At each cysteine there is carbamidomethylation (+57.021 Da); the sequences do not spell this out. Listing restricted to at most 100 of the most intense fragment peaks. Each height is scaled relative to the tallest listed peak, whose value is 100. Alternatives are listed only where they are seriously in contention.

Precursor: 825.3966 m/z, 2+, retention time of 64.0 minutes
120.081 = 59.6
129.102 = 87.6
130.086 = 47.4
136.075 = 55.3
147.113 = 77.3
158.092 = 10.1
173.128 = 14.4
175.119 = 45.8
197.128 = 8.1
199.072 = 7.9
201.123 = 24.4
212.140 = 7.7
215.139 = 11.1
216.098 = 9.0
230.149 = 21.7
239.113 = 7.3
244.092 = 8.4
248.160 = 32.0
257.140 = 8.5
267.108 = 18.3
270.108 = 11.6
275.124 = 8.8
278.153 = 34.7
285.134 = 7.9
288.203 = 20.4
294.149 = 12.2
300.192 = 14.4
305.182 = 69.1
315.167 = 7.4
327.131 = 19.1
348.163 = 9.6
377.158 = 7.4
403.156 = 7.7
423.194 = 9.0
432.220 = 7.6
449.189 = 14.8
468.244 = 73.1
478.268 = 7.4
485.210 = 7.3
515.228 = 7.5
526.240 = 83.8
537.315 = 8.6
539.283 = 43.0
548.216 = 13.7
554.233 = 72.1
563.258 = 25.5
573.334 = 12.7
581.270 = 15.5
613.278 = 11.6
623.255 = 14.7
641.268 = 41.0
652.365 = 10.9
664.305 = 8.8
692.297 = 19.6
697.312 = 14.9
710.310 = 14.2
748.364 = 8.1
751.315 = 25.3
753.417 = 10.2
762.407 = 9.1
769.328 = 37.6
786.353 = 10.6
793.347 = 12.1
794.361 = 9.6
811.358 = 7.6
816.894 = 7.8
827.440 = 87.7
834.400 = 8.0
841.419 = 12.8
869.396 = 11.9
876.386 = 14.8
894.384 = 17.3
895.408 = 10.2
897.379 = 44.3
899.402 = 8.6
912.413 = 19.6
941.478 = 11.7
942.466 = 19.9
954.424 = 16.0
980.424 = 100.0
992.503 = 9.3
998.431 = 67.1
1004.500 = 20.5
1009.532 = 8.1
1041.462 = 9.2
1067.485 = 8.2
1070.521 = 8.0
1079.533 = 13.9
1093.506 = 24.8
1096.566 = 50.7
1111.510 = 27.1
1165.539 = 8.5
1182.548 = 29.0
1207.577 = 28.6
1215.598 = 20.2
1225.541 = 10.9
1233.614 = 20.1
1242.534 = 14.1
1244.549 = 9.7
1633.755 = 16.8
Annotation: 147.113 is y1 +K, 248.160 is y2 +T, 305.182 is y3 +G, 468.244 is y4 +Y, 539.283 is y5 +A, 652.365 is y6 +L, 753.417 is y7 +T, 1009.532 is y9 +QQ, 1096.566 is y10 +S, 1233.614 is y11 +H, 270.108 is b3 +[Gln->pyro-Glu]-QGT, 554.233 is b5 +FH, 641.268 is b6 +S, 769.328 is b7 +Q, 897.379 is b8 +Q, 449.189 is b8^2, 998.431 is b9 +T, 1111.510 is b10 +L, 1182.548 is b11 +A, 129.102 is y1-H2O, 130.086 is y1-NH3, 230.149 is y2-H2O, 992.503 is y9-NH3, 1079.533 is y10-NH3, 1215.598 is y11-H2O, 623.255 is b6-H2O, 751.315 is b7-H2O, 980.424 is b9-H2O, 1093.506 is b10-H2O, 1165.539 is b11-NH3, 664.305 is b12-H2O^2, 526.240 is a5, 816.894 is prec-NH3^2, 197.128 is internal-TL-H2O, 215.139 is internal-TL, 216.098 is internal-SQ, 257.140 is internal-FH-CO, 285.134 is internal-FH, 120.081 is immonium F, 136.075 is immonium Y
Top candidate: [Gln->pyro-Glu]-QGTFHSQQTLAYGTK [0.99]
PTMs: cyclisation to pyroglutamate on the N-terminus | Mass error: -3.6 ppm | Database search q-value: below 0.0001 | Order not shown by the fragments: Q1-T3

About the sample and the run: Material from Schistosoma mansoni was analysed. The sample: material: male head; time: adult, 45 days after mouse infection; sex: male. Cleaved with trypsin.